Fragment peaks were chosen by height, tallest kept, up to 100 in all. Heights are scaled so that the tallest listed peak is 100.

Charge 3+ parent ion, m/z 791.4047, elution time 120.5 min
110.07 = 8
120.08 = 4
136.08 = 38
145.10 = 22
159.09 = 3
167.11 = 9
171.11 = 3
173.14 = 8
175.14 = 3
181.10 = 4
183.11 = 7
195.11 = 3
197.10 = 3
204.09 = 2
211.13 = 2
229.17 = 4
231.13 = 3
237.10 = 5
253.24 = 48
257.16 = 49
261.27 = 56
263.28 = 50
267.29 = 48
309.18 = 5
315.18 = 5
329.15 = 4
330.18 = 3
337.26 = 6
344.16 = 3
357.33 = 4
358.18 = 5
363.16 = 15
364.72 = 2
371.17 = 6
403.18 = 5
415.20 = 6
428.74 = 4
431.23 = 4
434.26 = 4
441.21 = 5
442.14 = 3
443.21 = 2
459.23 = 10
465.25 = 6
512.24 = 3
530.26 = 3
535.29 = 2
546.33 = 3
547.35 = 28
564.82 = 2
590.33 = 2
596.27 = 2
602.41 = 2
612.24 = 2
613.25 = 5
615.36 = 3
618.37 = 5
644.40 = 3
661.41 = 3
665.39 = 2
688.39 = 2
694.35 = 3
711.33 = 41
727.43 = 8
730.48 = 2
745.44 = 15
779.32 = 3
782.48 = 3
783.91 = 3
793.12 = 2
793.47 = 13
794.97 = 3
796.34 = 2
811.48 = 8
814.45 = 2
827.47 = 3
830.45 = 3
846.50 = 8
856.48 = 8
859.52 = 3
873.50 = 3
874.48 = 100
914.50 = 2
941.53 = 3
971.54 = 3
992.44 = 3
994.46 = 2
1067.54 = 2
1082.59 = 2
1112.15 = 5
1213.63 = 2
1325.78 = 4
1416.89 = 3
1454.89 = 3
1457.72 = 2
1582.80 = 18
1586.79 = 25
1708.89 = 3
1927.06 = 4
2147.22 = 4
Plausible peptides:
- [+42.0106]-M[+15.9949]DHVAPSPVPLGQAEVAQALQR (weak)
Measured neutral mass: 2371.192 Da
Marked peaks: 110.07 = H immonium | 442.14 = b(3) | 612.24 = b(5) | 615.36 = y(5) | 694.35 = b(13)++ | 796.34 = b(7) | 914.50 = y(8) | 992.44 = b(9)

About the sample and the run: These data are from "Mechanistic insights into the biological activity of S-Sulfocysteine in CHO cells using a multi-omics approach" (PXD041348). Origin (species): Cricetulus griseus. Sample details: run type: fraction series; strain: CHO-K1 GS; material: cells; extract: tryptic peptides, high pH reversed-phase fraction; fraction: fraction 2. Enzyme: trypsin. Instrument | timsTOF Pro.